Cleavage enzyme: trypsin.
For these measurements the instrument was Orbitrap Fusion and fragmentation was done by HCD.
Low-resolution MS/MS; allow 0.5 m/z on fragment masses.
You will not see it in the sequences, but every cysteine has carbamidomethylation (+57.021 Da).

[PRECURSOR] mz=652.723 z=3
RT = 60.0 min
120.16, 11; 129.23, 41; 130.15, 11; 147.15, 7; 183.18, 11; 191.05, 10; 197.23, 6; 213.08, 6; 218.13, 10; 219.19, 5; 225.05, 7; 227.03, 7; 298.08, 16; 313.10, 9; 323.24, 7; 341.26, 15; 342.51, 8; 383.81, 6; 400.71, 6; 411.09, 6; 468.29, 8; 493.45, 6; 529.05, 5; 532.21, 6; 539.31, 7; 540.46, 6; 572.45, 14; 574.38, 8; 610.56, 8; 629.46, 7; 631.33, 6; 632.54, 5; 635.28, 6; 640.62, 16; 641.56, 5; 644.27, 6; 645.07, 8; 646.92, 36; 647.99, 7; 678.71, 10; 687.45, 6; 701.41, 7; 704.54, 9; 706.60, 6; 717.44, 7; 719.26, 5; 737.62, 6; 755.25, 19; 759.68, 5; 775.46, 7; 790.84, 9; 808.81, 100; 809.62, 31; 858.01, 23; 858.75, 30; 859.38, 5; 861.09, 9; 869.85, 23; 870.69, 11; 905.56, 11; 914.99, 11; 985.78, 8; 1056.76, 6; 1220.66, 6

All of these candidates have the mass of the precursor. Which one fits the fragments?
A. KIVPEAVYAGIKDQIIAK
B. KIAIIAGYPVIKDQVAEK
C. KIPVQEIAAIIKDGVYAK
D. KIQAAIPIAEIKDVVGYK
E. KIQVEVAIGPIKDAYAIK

The peptide is KIVPEAVYAGIKDQIIAK (A). Matched fragment ions of the b and y series: 19 for A, 9 for B, 15 for C, 7 for D and 7 for E.

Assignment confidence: confident, 99%
Marked peaks: y1-H2O = 129.23, y1 = 147.15, y2 = 218.13, y3-H2O or a3 = 313.10, b3 = 341.26, y9²⁺ = 493.45, y10²⁺ = 529.05, y5 = 572.45, y11²⁺ = 610.56, p-H2O³⁺ = 646.92, y6 = 687.45, b7 = 737.62, y15²⁺ = 808.81, y16²⁺ = 858.01, b16-H2O²⁺ = 861.09, b16²⁺ = 869.85, b17²⁺ or y17-H2O²⁺ = 905.56, y17²⁺ = 914.99, y9 = 985.78, y10 = 1056.76